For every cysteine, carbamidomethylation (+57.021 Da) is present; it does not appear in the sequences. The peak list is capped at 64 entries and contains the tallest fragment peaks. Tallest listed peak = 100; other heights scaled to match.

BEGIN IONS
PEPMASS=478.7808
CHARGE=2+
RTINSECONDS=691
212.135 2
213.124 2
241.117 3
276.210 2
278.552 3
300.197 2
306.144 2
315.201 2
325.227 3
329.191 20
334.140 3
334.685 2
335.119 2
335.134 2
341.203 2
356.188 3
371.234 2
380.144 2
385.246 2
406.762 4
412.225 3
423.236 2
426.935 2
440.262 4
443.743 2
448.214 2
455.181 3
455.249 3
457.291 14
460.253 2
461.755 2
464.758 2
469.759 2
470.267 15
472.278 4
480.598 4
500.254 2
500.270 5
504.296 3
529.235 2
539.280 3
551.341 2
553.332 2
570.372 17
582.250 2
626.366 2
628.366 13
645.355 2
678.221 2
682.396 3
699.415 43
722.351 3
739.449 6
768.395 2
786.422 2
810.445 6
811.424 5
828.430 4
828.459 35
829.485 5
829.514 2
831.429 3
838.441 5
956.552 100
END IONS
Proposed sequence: KEELKGPR
Posterior probability: 99%
Chemical formula: C41H73N13O13
Matched intensity: 70%
Cleavages seen: 5 of 7
Neutral mass: 955.547 Da
Residues whose order the peaks leave open: G6-R8
Explained peaks:
y3+ 329.191
y4+ 457.291
y5+ 570.372
y6+ 699.415
y7+ 828.459
b4+ 500.270
b5+ 628.366
y4-NH3+ 440.262
y6-NH3+ 682.396
y6-H2O++ 341.203
y7-H2O+ 810.445
y7-NH3+ 811.424
b2-NH3+ 241.117
b6-NH3++ 334.685
a4+ 472.278
prec-NH3++ 470.267
prec+ 956.552

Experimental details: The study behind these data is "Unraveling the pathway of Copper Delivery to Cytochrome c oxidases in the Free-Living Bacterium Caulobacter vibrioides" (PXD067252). The sample was sourced from Caulobacter vibrioides NA1000. The sample: strain: NA1000; material: whole cells. Protease: trypsin. Instrument = timsTOF Pro.